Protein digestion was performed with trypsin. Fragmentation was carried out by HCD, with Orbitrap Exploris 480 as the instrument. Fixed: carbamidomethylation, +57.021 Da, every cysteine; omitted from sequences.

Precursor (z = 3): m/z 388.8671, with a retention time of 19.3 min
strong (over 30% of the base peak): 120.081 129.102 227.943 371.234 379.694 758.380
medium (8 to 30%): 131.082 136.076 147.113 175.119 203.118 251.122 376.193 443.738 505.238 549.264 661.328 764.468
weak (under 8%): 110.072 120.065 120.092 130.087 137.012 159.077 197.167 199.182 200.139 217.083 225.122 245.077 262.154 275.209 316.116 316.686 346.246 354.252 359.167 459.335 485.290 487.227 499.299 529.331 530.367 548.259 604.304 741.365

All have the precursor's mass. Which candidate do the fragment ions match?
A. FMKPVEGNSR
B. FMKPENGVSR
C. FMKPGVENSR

C, namely FMKPGVENSR.

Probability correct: 0.99
Fragment assignments:
| m/z | ion |
|---|---|
| 120.081 | imm(F) |
| 758.380 | y7 |
| 379.694 | y7 2+ |
| 505.238 | y4 |
| 661.328 | y6 |
| 376.193 | y3 |
| 175.119 | y1 |
| 443.738 | y8 2+ |
| 251.122 | a2 |
| 604.304 | y5 |
| 487.227 | y4-H2O |
| 359.167 | y3-NH3 |
| 262.154 | y2 |